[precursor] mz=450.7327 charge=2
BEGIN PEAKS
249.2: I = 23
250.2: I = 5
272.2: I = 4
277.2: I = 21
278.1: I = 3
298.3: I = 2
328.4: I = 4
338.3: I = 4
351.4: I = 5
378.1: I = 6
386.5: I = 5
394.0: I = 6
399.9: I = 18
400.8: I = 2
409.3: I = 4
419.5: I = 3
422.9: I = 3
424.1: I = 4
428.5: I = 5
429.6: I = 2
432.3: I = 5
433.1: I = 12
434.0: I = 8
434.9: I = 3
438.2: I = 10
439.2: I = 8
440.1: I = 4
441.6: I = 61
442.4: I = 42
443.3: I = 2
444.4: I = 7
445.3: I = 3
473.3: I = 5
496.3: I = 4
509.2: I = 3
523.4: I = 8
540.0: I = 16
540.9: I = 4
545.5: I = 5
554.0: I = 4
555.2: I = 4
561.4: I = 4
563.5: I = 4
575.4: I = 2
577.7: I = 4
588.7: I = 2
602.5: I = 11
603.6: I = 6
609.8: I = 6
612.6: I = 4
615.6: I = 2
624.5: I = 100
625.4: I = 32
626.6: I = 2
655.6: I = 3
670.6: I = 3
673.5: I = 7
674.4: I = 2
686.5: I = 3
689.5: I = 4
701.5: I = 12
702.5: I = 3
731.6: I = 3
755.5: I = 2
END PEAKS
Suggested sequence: YITNAYR
Estimated confidence: leaning, 80%
Other possibilities: other - doubtful, 20%
Measured neutral mass: 899.451 Da
Peaks accounted for: y2 at 338.3, y3 at 409.3, y4 at 523.4, y5 at 624.5, b2 at 277.2, b5 at 563.5, b5-H2O at 545.5, a2 at 249.2, p-H2O(2+) at 441.6, y5 iso1 at 625.4

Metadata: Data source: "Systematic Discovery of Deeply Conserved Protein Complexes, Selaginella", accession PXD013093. This sample is of Selaginella moellendorffii origin. Sample details: run type: fraction series; material: green tissue; extract: native protein extract, size exclusion chromatography; fraction: SEC fraction 04. Proteolytic enzyme: trypsin. Instrument of acquisition: Orbitrap Fusion Lumos. Fragments were measured at unit resolution, so match them within 0.5 m/z.